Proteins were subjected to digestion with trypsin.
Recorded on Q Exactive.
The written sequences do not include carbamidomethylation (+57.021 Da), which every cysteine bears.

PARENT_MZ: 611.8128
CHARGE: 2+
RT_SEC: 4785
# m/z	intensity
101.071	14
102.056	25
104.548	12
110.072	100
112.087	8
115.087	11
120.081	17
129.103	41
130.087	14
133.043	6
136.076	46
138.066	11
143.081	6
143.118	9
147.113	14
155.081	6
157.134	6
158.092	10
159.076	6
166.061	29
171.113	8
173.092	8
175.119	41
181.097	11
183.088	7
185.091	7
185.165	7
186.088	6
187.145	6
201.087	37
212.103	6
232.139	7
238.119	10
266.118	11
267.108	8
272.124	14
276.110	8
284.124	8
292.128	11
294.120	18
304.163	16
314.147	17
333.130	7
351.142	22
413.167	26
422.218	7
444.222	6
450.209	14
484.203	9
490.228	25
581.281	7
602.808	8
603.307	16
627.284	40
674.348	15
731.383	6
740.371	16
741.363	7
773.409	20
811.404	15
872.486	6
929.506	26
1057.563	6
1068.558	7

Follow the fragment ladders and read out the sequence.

A neutral mass of 1221.611 Da follows from the precursor at m/z 611.8128 with charge 2+.

From the C-terminus, the y series, with water plus one proton (19.018) as its origin:
y1 175.119: +156.101 = R
y2 304.163: +129.044 = E
y(n) 603.307: +299.144 = maybe L/I + W; order not shown
y(n) 674.348: +71.041 = A
y(n) 773.409: +99.061 = V
y(n) 872.486: +99.077 = V
y(n) 929.506: +57.020 = G
y(n) 1057.563: +128.057 = Q
Beyond the last y ion, up to the whole peptide (MH+): 165.06 = H with the terminal +27.99

b series, read from the N-terminus, starting from a proton (1.007):
b1 166.061: +165.054 = H with the terminal +27.99
b2 294.120: +128.059 = Q
b3 351.142: +57.022 = G
b4 450.209: +99.067 = V

What the steps support is [Formyl]-HQGVVA[299.144]ER; they leave the rest open.

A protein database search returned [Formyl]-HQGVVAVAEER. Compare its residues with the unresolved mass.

VAE accounts for the 299.144 gap (calc. 299.148).
Total: 1221.610 Da calculated, 1221.611 Da from the precursor.

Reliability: probable, 90%
Matched peaks:
mz,ion
101.071,immonium Q
102.056,immonium E
110.072,immonium H
112.087,immonium R-NH3
138.066,a1
158.092,y1-NH3
166.061,b1
175.119,y1
276.110,b2-H2O
294.120,b2
304.163,y2
333.130,b3-H2O
351.142,b3
422.218,a4
450.209,b4
602.808,prec-H2O++
603.307,y5
674.348,y6
773.409,y7
872.486,y8
929.506,y9
1057.563,y10